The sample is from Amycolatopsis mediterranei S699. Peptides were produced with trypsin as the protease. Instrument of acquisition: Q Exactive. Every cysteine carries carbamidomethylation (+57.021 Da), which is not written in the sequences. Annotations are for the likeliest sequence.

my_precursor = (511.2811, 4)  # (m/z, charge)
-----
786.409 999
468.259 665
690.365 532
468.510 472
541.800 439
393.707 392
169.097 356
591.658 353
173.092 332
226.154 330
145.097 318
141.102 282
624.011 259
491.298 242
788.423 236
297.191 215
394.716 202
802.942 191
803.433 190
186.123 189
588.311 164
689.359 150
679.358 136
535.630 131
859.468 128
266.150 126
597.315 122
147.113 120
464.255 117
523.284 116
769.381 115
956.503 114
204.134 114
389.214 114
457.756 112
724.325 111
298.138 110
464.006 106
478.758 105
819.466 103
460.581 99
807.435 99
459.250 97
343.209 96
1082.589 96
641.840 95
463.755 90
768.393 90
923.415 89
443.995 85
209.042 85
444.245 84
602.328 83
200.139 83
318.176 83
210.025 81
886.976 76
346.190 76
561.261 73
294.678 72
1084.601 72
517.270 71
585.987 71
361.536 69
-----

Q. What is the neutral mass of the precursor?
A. 2041.095 Da, calculated as (m/z − 1.00728) × 4.

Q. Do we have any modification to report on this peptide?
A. No, none to report.

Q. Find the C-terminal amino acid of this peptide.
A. That is lysine (K).

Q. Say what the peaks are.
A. y8+ (786.409), y19++++ (468.259), y14++ (690.365), y19++++ isotope (468.510), y11++ (541.800), y8++ (393.707), PA internal (169.097), y18+++ (591.658), b2+ (173.092), PK internal (226.154), a2+ (145.097), PA-CO internal (141.102), y19+++ (624.011), PPAPK internal (491.298), APK internal (297.191), y16++ (802.942), y2-H2O+ (186.123), y6+ (588.311), y7+ (689.359), y16+++ (535.630), PPA internal (266.150), y12-H2O++ (597.315), y1+ (147.113), PKPAE internal (523.284), y8-NH3+ (769.381), y2+ (204.134), y4+ (389.214), y9++ (457.756), PAE internal (298.138), y14+++ (460.581), y11+ (1082.589), y13++ (641.840), y8-H2O+ (768.393), y18++++ (443.995), y18++++ isotope (444.245), AK internal (200.139), y3+ (318.176), y18++ (886.976), y5+ (517.270), y11+++ (361.536)

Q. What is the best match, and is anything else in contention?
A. ATPPAPKPAEPAKPTAQANGK (99%)